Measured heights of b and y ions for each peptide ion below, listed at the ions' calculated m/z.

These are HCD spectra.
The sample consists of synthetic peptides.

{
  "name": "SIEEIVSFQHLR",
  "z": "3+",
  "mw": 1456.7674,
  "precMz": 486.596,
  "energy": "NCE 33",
  "peaks": {"175.119": [14, "y(1)"],"201.123": [33, "b(2)"],"277.164": [2, "y(4)++"],"288.203": [11, "y(2)"],"330.166": [5, "b(3)"],"350.698": [7, "y(5)++"],"394.214": [33, "y(6)++"],"425.262": [23, "y(3)"],"443.748": [26, "y(7)++"],"459.209": [4, "b(4)"],"500.290": [9, "y(8)++"],"553.320": [23, "y(4)"],"564.812": [3, "y(9)++"],"629.333": [6, "y(10)++"],"700.389": [26, "y(5)"],"787.421": [100, "y(6)"],"886.489": [54, "y(7)"],"999.573": [14, "y(8)"]}
}

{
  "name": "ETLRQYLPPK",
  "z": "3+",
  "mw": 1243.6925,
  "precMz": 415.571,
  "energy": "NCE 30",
  "peaks": {"147.113": [10, "y(1)"],"171.113": [5, "y(3)++"],"244.166": [45, "y(2)"],"341.218": [100, "y(3)"],"451.266": [5, "y(7)++"],"454.302": [7, "y(4)"],"507.808": [4, "y(8)++"],"558.332": [2, "y(9)++"],"628.341": [3, "b(5)"],"791.405": [4, "b(6)"]}
}

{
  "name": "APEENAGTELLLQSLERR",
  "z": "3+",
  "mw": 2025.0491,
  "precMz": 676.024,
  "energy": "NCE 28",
  "peaks": {"166.114": [8, "y(2)++"],"169.097": [19, "b(2)"],"175.119": [2, "y(1)"],"298.140": [12, "b(3)"],"331.220": [4, "y(2)"],"427.182": [6, "b(4)"],"541.225": [6, "b(5)"],"564.348": [4, "y(9)++"],"612.262": [4, "b(6)"],"628.870": [4, "y(10)++"],"679.394": [6, "y(11)++"],"707.904": [56, "y(12)++"],"743.423": [38, "y(13)++"],"800.444": [58, "y(14)++"],"864.966": [65, "y(15)++"],"929.487": [100, "y(16)++"],"978.013": [13, "y(17)++"]}
}

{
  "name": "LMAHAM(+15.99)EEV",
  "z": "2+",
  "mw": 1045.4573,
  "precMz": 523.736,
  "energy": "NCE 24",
  "peaks": {"118.086": [37, "y(1)"],"245.132": [11, "b(2)"],"247.129": [7, "y(2)"],"316.169": [1, "b(3)"],"336.154": [3, "b(6)++"],"376.171": [2, "y(3)"],"400.675": [22, "b(7)++"],"453.228": [6, "b(4)"],"465.196": [100, "b(8)++"],"594.244": [1, "y(5)"],"671.300": [22, "b(6)"],"731.303": [1, "y(6)"],"800.343": [51, "b(7)"],"802.340": [19, "y(7)"],"929.386": [87, "b(8)"],"933.380": [10, "y(8)"]}
}

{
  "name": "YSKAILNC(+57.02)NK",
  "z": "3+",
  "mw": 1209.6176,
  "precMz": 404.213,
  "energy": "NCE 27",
  "peaks": {"147.113": [5, "y(1)"],"251.103": [6, "b(2)"],"261.156": [17, "y(2)"],"268.118": [2, "y(4)++"],"282.163": [2, "b(5)++"],"324.660": [5, "y(5)++"],"379.198": [7, "b(3)"],"395.727": [1, "b(7)++"],"421.186": [36, "y(3)"],"450.235": [26, "b(4)"],"480.768": [15, "y(8)++"],"524.284": [55, "y(9)++"],"535.229": [100, "y(4)"],"563.319": [42, "b(5)"],"648.313": [42, "y(5)"],"676.403": [6, "b(6)"],"761.397": [15, "y(6)"],"832.435": [34, "y(7)"]}
}

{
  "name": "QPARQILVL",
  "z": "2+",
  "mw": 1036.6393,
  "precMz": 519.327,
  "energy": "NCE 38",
  "peaks": {"132.102": [100, "y(1)"],"231.170": [79, "y(2)"],"453.257": [48, "b(4)"],"453.780": [61, "b(8)++"],"581.315": [24, "b(5)"],"694.399": [48, "b(6)"],"807.484": [61, "b(7)"],"812.535": [55, "y(7)"],"906.552": [15, "b(8)"],"909.588": [30, "y(8)"]}
}

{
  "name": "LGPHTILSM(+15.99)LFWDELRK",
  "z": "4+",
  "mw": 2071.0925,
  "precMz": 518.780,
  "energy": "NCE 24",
  "peaks": {"147.113": [2, "y(1)"],"171.113": [19, "b(2)"],"273.174": [5, "y(4)++"],"310.182": [7, "b(6)++"],"366.724": [14, "b(7)++"],"410.240": [5, "b(8)++"],"418.550": [2, "y(9)+++"],"423.727": [10, "y(6)++"],"447.560": [17, "y(10)+++"],"483.758": [12, "b(9)++"],"485.255": [14, "y(11)+++"],"497.261": [24, "y(7)++"],"506.272": [5, "b(5)"],"540.299": [7, "b(10)++"],"545.341": [5, "y(4)"],"553.803": [43, "y(8)++"],"602.319": [10, "y(14)+++"],"613.834": [5, "b(11)++"],"619.356": [31, "b(6)"],"634.670": [64, "y(15)+++"],"653.677": [90, "y(16)+++"],"660.367": [12, "y(5)"],"670.837": [100, "y(10)++"],"727.379": [38, "y(11)++"],"732.440": [12, "b(7)"],"783.921": [2, "y(12)++"],"819.472": [5, "b(8)"],"834.445": [7, "y(13)++"],"846.447": [14, "y(6)"],"966.508": [5, "b(9)"],"993.515": [2, "y(7)"]}
}

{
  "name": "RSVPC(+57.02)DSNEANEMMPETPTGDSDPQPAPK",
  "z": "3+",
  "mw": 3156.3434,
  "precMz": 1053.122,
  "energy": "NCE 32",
  "peaks": {"244.166": [26, "y(2)"],"343.209": [42, "b(3)"],"412.255": [43, "y(4)"],"523.222": [18, "b(9)++"],"558.741": [7, "b(10)++"],"605.291": [12, "y(12)++"],"615.762": [8, "b(11)++"],"637.367": [100, "y(6)"],"655.815": [10, "y(13)++"],"680.283": [65, "b(12)++"],"715.319": [17, "b(6)"],"745.804": [5, "b(13)++"],"768.862": [15, "y(15)++"],"802.351": [7, "b(7)"],"839.426": [11, "y(8)"],"916.394": [13, "b(8)"],"1011.474": [10, "y(10)"],"1045.437": [15, "b(9)"],"1112.522": [7, "y(11)"],"1116.474": [21, "b(10)"],"1209.575": [54, "y(12)"],"1230.517": [12, "b(11)"],"1310.622": [13, "y(13)"],"1359.559": [24, "b(12)"],"1439.665": [6, "y(14)"],"1490.600": [13, "b(13)"],"1536.718": [44, "y(15)"],"1621.640": [24, "b(14)"]}
}